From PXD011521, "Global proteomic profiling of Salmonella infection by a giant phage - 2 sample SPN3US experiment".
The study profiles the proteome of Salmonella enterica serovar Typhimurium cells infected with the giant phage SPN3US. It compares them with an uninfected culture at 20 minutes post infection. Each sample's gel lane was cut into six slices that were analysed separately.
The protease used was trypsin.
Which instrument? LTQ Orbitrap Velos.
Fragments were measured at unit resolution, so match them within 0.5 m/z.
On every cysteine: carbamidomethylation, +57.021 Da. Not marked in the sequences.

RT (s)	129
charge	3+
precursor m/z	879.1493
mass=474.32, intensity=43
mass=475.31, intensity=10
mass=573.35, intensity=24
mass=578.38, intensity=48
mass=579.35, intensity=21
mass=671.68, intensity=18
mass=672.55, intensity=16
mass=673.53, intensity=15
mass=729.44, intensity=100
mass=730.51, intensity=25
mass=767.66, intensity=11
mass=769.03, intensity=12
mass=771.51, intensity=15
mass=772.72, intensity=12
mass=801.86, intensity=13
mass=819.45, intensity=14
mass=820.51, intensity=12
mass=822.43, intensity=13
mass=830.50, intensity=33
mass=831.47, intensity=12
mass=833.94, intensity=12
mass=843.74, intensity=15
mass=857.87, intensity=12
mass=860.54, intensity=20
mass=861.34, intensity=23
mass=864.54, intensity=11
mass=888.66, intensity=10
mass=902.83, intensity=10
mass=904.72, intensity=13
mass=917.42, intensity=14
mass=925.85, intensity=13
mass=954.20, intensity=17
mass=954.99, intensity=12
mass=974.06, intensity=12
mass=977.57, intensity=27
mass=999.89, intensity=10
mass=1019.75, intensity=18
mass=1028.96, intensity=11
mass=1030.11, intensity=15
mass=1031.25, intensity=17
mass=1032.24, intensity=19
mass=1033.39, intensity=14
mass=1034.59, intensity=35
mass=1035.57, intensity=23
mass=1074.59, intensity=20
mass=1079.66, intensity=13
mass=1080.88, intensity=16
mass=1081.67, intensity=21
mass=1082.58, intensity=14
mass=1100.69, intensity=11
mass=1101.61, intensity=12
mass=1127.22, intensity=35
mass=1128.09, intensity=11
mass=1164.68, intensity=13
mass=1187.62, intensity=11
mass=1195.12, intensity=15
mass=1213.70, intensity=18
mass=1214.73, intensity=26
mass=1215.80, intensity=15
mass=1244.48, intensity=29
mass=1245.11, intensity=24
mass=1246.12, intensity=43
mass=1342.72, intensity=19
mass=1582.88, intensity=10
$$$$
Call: [+27.9949]-LGANPVPLQLAIGAEEGFTGVVDLVK
Certainty: outside chance, 25%
Assigned peaks:
ion	m/z
y4	474.32
y5	573.35
y7	729.44
y8	830.50
y9	977.57
y10	1034.59
y15++	767.66
b19++	954.20
b21++	1032.24
b22++	1081.67
b25++	1245.11
y20-H2O++	1019.75
a11	1074.59
y4 isotope	475.31
y7 isotope	730.51
y8 isotope	831.47
y10 isotope	1035.57